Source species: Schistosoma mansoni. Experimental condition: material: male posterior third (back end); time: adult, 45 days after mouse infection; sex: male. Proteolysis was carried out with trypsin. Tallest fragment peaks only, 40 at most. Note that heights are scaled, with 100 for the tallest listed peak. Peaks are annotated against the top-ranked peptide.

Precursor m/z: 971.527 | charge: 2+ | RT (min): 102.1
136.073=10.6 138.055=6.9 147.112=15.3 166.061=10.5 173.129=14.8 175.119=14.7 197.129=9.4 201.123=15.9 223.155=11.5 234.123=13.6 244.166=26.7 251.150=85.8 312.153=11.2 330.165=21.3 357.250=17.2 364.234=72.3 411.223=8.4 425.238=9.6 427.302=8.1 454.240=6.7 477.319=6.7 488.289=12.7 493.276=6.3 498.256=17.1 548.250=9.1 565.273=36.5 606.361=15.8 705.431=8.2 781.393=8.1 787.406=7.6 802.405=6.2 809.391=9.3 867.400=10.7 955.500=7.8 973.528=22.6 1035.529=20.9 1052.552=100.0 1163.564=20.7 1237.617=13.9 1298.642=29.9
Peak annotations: 147.112: y(1) +K; 244.166: y(2) +P; 488.289: y(4) +PF; 787.406: y(7) +GNQ; 955.500: y(9) +PA; 1052.552: y(10) +P; 1237.617: y(12) +GQ; 251.150: b(2) +LH; 364.234: b(3) +I; 477.319: b(4) +I; 606.361: b(5) +E; 705.431: b(6) +V; 1035.529: y(10)-NH3; 223.155: a(2); 493.276: int HIIE; 565.273: int PPAGNQ
Rank 1: LHIIEVGQPPAGNQPFPK, high
Molecular formula: C90H140N24O24
Theoretical neutral mass: 1941.0472 Da
Protein match: Clathrin heavy chain (A0A3Q0KQD5)
Observed mass: 1941.039 Da
Order taken from the database: L1-H2, G7-Q8, P10-A11, G12-Q14, P15-F16